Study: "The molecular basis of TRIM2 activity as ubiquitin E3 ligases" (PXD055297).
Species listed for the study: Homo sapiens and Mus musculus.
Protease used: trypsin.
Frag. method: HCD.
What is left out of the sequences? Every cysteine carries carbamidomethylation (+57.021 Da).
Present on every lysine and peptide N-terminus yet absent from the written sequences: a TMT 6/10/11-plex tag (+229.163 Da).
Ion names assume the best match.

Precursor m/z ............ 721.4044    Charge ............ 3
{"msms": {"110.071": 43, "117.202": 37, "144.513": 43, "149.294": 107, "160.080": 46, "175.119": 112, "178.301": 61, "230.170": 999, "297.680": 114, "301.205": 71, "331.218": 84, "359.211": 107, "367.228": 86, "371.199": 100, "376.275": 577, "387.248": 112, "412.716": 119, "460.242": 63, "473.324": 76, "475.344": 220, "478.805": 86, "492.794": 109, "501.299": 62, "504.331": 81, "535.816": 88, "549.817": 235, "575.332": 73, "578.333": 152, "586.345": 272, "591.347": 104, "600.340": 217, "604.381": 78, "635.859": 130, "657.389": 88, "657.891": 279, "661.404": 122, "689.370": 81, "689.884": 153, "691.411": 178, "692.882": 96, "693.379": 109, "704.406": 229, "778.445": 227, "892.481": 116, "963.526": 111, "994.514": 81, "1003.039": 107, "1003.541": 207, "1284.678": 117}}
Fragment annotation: 376.28 y_1+, 475.34 y_2+, 604.38 y_3+, 691.41 y_4+, 778.45 y_5+, 892.48 y_6+, 963.53 y_7+, 359.21 b_1+, 387.25 b_3++, 492.79 b_5++, 549.82 b_6++, 600.34 b_7++, 635.86 b_8++, 692.88 b_9++, 331.22 a_1+, 230.17 intact tag, 693.38 b_9++ M+1
Top candidate: EKGPNNTANSSEVK
Conf.: 0.99
Other candidates: nothing close
Mods: only the fixed ones | Calculated mass: 2161.1947 Da | Explained intensity: 52% | Backbone bonds with an ion: 11 of 13 | From protein: Zinc finger protein 800 (Znf800, Q0VEE6) | Organism: Mus musculus | Residues whose order the peaks leave open: K2-G3, P4-N5